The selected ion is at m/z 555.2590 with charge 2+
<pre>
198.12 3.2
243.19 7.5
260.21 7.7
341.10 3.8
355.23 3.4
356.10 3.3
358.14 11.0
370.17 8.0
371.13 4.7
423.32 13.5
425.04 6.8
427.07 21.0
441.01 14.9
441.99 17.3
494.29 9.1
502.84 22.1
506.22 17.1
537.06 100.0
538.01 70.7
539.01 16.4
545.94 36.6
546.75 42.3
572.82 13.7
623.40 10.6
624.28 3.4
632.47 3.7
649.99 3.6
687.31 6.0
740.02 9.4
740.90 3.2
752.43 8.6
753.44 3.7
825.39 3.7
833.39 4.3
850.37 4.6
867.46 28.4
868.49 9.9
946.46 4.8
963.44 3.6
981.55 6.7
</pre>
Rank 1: [Carbamidomethyl]-ANDEEAYIK
Conf.: 75%
Observed mass: 1108.503 Da
Peak annotations:
ion	m/z
y2	260.21
y3	423.32
y4	494.29
y5	623.40
y6	752.43
y7	867.46
y8	981.55
b3	358.14
b6	687.31
b7	850.37
b8	963.44
b3-NH3	341.10
b7-NH3	833.39
b8-NH3	946.46
precursor-H2O++	545.94
y5 13C	624.28
y6 13C	753.44
y7 13C	868.49

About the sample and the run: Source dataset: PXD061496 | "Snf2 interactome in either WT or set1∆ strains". The sample was prepared from Saccharomyces cerevisiae. Experimental condition: material: Snf2-GFP affinity purification; extract: GFP nanobody pull-down, in-gel trypsin digest. Peptides were generated by digestion with trypsin. Mass spectrometer: Orbitrap Fusion. Fragments were measured at unit resolution, so match them within 0.5 m/z.